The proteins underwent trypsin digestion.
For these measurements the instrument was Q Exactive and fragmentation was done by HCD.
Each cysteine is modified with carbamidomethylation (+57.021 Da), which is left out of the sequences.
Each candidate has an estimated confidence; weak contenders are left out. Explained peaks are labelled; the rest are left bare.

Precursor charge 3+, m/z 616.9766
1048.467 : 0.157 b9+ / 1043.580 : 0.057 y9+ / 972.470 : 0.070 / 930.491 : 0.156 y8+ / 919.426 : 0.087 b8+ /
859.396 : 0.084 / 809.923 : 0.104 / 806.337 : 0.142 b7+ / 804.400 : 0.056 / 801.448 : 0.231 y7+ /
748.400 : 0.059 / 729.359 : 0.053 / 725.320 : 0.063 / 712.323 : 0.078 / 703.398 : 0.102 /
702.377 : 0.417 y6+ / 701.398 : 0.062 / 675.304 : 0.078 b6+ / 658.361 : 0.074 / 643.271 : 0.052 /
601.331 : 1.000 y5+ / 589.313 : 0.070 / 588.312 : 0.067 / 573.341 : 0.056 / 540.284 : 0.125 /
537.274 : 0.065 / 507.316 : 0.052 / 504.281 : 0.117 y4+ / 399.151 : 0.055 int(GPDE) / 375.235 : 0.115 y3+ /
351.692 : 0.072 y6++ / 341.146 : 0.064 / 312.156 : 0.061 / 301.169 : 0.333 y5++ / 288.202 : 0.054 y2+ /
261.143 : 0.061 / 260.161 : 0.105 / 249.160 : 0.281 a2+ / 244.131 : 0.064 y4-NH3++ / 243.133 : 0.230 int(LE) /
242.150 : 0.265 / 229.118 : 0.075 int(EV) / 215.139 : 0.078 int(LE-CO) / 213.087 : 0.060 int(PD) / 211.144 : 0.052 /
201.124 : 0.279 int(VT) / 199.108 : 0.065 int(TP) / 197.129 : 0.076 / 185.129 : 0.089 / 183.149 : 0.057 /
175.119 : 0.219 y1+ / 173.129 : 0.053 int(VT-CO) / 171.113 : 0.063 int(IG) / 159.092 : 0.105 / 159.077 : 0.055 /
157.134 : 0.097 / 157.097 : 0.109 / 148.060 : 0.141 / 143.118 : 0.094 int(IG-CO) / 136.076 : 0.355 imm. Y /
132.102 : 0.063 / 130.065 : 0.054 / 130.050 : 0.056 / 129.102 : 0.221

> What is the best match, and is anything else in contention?
YIGPDEMLEVTPESIR
Conf.: 99%

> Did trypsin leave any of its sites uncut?
Zero.